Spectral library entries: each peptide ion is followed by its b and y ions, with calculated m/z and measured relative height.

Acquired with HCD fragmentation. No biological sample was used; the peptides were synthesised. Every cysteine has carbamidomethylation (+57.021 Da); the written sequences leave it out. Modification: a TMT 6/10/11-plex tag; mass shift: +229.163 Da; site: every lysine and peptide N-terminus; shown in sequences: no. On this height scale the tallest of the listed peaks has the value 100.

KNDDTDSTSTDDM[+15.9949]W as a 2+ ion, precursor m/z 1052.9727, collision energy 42
931.52 <100> b_4
1147.60 <96> b_6
617.82 <83> b_7(2+)
816.50 <83> b_3
587.43 <75> b_1
205.10 <38> y_1
352.13 <38> y_2
877.41 <38> b_12(2+)
668.34 <33> b_8(2+)
819.90 <33> b_11(2+)
701.47 <29> b_2
1234.63 <17> b_7
711.86 <12> b_9(2+)
1032.57 <12> b_5
1335.68 <4> b_8

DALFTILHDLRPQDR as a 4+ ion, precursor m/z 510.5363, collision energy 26
575.31 <100> y_9(2+)
518.77 <93> y_8(2+)
392.72 <80> y_6(2+)
682.38 <59> y_11(2+)
529.32 <56> b_3
631.85 <52> y_10(2+)
628.35 <43> b_9(2+)
676.39 <33> b_4
777.43 <33> b_5
383.88 <18> y_9(3+)
455.25 <18> y_11(3+)
346.18 <16> y_8(3+)
416.23 <15> b_2
450.24 <15> y_7(2+)
890.52 <14> b_6
755.91 <13> y_12(2+)
421.57 <11> y_10(3+)
504.28 <11> y_12(3+)
175.12 <9> y_1
622.34 <5> b_14(3+)
1003.60 <5> b_7
515.26 <4> y_4
508.96 <3> b_11(3+)
570.83 <3> b_8(2+)
784.44 <2> y_6
345.20 <1> b_1

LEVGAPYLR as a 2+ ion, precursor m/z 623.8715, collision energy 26
699.42 <100> b_5
175.12 <97> y_1
472.30 <66> b_2
343.25 <56> b_1
904.49 <51> y_8
775.45 <45> y_7
959.54 <42> b_7
676.38 <39> y_6
1072.62 <37> b_8
571.37 <33> b_3
628.39 <18> b_4
548.32 <16> y_4
619.36 <6> y_5
288.20 <5> y_2
796.48 <3> b_6

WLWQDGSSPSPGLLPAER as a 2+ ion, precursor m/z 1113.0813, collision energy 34
416.25 <100> b_1
529.33 <100> b_2
1267.66 <100> y_13
958.50 <83> b_5
472.25 <67> y_4
715.41 <44> b_3
1036.58 <44> y_10
175.12 <39> y_1
852.49 <33> y_8
843.47 <28> b_4
1189.58 <28> b_8
1382.69 <22> y_14
1510.75 <22> y_15
1696.83 <22> y_16
585.34 <17> y_5
1102.55 <17> b_7
1123.61 <17> y_11
1373.67 <17> b_10
1015.52 <11> b_6
1809.91 <11> y_17
1210.64 <6> y_12
1753.91 <6> b_14

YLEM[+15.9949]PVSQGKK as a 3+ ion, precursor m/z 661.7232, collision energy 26
601.39 <100> y_7(2+)
635.36 <70> b_3
393.23 <65> b_1
503.33 <54> y_5(2+)
782.40 <53> b_4
674.90 <51> y_8(2+)
795.97 <44> y_10(2+)
1005.65 <44> y_5
506.32 <37> b_2
376.28 <32> y_1
459.81 <32> y_4(2+)
739.43 <32> y_9(2+)
395.78 <26> y_3(2+)
790.56 <26> y_3
804.45 <18> b_10(2+)
918.61 <11> y_4
1201.77 <11> y_7
978.52 <7> b_6
1065.55 <5> b_7
1193.61 <5> b_8

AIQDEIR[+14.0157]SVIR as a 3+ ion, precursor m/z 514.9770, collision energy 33
379.26 <100> y_6(2+)
443.78 <67> y_7(2+)
657.38 <43> b_4
175.12 <32> y_1
786.42 <29> b_5
684.91 <28> b_10(2+)
628.36 <27> b_9(2+)
474.30 <15> y_4
414.29 <10> b_2
301.21 <6> b_1
542.35 <6> b_3
621.86 <6> y_10(2+)
578.83 <5> b_8(2+)
535.31 <3> b_7(2+)
899.50 <3> b_6
288.20 <2> y_2
387.27 <2> y_3
501.29 <2> y_8(2+)
565.32 <2> y_9(2+)

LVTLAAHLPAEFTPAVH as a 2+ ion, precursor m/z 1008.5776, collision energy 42
798.53 <100> b_6
156.08 <79> y_1
727.49 <67> b_5
656.45 <36> b_4
543.37 <33> b_3
343.25 <32> b_1
442.32 <26> b_2
935.59 <25> b_7
423.24 <23> y_4
255.15 <20> y_2
524.84 <12> b_8(2+)
1048.67 <8> b_8
326.18 <5> y_3
608.88 <4> b_10(2+)
673.41 <3> b_11(2+)
524.28 <2> y_5
573.37 <1> b_9(2+)
746.94 <1> b_12(2+)
968.48 <1> y_9

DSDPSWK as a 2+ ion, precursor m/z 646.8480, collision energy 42
547.26 <100> b_3
746.44 <69> y_4
376.28 <40> y_1
345.20 <24> b_1
562.36 <14> y_2
432.23 <12> b_2
649.39 <10> y_3
731.34 <7> b_5
644.31 <3> b_4
917.42 <3> b_6
948.50 <2> y_6

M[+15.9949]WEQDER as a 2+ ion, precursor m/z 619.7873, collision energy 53
304.16 <100> y_2
175.12 <77> y_1
547.25 <4> y_4
377.21 <3> b_1
419.19 <3> y_3
676.29 <3> y_5
862.37 <2> y_6

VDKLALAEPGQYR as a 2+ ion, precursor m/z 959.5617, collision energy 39
620.32 <100> y_5
444.27 <32> b_2
175.12 <24> y_1
737.93 <15> y_11(2+)
801.52 <15> b_3
985.64 <14> b_5
649.91 <13> b_8(2+)
914.61 <13> b_4
329.24 <12> b_1
549.87 <12> b_6(2+)
585.39 <12> b_7(2+)
1098.73 <10> b_6
1169.77 <8> b_7
1298.81 <8> b_8
820.39 <7> y_7
1004.52 <7> y_9
338.18 <6> y_2
933.48 <6> y_8
1474.86 <5> y_11
749.36 <4> y_6
1117.60 <4> y_10
726.94 <3> b_10(2+)
795.45 <3> y_12(2+)
466.24 <2> y_3
523.26 <2> y_4
698.43 <2> b_9(2+)
790.97 <2> b_11(2+)
1589.88 <2> y_12
1744.00 <2> b_12